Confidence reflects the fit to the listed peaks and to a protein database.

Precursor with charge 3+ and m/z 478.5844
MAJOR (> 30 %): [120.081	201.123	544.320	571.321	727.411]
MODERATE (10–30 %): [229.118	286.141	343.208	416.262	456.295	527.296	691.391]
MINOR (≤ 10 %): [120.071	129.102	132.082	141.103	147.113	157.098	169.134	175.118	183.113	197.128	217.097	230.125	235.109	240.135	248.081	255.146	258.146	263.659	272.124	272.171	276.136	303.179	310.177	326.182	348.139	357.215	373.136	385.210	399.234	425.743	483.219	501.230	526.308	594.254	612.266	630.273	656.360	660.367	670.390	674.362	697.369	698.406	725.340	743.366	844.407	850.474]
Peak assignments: {"175.118": "y1", "303.179": "y2", "416.262": "y3", "544.320": "y4", "691.391": "y5", "258.146": "b2", "501.230": "b4", "630.273": "b5", "743.366": "b6", "399.234": "y3-NH3", "526.308": "y4-H2O", "527.296": "y4-NH3", "674.362": "y5-NH3", "240.135": "b2-H2O", "483.219": "b4-H2O", "612.266": "b5-H2O", "725.340": "b6-H2O", "373.136": "QDE internal", "120.081": "imm. F"}
Suggested sequence: EKQDELFQLQR (confidence 0.99)
Mods: none
Formula: C62H100N18O21
Monoisotopic mass: 1432.7310 Da
Precursor error: +0.2 ppm
Intensity explained: 34%
Bonds covered: 8 of 10
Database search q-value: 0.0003
Precursor neutral mass: 1432.731 Da

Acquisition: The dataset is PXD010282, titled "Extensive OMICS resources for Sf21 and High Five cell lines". The study covers Spodoptera frugiperda and Trichoplusia ni. Cleavage enzyme: trypsin. Fragment m/z values are singly charged equivalents where a charge could be assigned, and as recorded otherwise.